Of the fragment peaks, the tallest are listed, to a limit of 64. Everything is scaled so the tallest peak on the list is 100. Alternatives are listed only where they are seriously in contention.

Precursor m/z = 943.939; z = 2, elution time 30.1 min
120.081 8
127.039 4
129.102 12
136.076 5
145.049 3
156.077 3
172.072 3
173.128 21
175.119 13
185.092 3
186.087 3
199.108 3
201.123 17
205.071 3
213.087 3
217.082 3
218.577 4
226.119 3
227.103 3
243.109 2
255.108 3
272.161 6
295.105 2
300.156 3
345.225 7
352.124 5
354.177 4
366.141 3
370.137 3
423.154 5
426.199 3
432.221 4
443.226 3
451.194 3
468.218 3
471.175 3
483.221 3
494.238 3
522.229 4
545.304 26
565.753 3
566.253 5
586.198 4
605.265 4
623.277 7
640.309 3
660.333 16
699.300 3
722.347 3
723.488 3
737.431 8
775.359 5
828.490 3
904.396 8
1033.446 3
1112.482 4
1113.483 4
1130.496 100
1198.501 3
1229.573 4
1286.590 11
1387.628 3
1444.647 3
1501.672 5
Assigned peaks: 1130.496: y10; 545.304: y5; 173.128: a2; 201.123: b2; 660.333: y6; 175.119: y1; 1286.590: y12; 904.396: y8; 272.161: b3; 775.359: y7; 1501.672: y15; 1229.573: y11; 1113.483: y10-NH3; 1112.482: y10-H2O; 432.221: y4; 586.198: internal PEEDD; 1387.628: y13; 426.199: b5-NH3; 199.108: internal PE-CO; 443.226: b5; 640.309: b8-H2O; 1033.446: y9; 565.753: y10^2+; 227.103: internal PE; 1444.647: y14; 300.156: internal LEG; 186.087: internal AN; 483.221: b6-NH3; 471.175: internal PEED; 172.072: internal NG; 243.109: internal ANG
Likeliest peptide: SLANGGTGVPEEDDLEGAR
Est. probability: 99%
Theoretical neutral mass: 1885.8654 Da
Explained intensity: 68%
Backbone bonds with an ion: 15 of 18
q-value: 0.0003
Measured neutral mass: 1885.863 Da
Order not fixed by the main ion series: S1-L2, E16-A18

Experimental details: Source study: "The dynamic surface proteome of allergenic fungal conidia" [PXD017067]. Conditions of this sample: organism: Alternaria alternata; material: resting conidia. Enzyme: trypsin. Instrument used: Q Exactive.